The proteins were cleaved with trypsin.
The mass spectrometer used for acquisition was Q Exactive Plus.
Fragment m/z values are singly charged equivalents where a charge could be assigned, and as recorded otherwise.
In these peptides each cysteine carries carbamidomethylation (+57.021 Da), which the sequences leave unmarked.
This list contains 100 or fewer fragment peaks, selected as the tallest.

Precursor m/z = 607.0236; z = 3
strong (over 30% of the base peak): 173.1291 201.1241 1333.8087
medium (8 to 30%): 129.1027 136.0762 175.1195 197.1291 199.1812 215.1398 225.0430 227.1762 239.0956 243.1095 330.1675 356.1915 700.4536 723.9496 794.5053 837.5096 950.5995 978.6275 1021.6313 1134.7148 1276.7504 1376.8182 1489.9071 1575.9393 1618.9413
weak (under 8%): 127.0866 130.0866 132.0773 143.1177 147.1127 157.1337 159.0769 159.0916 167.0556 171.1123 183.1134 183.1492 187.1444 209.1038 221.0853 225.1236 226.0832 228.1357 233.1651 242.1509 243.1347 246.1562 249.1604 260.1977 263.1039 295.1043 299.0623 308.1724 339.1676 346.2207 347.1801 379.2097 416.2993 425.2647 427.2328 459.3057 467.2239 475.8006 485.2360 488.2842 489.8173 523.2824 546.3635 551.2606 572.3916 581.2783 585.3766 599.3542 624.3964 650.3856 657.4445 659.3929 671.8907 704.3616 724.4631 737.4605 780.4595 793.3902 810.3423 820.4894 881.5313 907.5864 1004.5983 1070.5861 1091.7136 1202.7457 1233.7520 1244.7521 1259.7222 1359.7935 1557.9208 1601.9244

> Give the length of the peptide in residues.
The peptide has 15 residues.

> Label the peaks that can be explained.
y1 +R = 175.12; y2 +K(+43.01) = 346.22; y3 +I = 459.31; y4 +L = 572.39; y5 +Q = 700.45; y6 +H = 837.51; y7 +L = 950.60; y7^2 = 475.80; y8 +A = 1021.63; y9 +I = 1134.71; y11 +NQ = 1376.82; y12 +I = 1489.91; y13 +E = 1618.94; b2 +SL = 201.12; b3 +E = 330.17; y6-17 = 820.49; y8-17 = 1004.60; y11-17 = 1359.79; y13-17 = 1601.92; b2-18 = 183.11; a2 = 173.13; int. LI-28 = 199.18; int. LE-28 = 215.14; int. LE-18 = 225.12; int. LI = 227.18; int. IN = 228.14; int. QI = 242.15; int. NQ = 243.11; int. LE = 243.13; int. INQ = 356.19; int. LHQ = 379.21; int. NQIA = 427.23; int. EINQ = 485.24

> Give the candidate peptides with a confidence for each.
1. SLEINQIALHQLIK(+43.01)R (confidence 90%)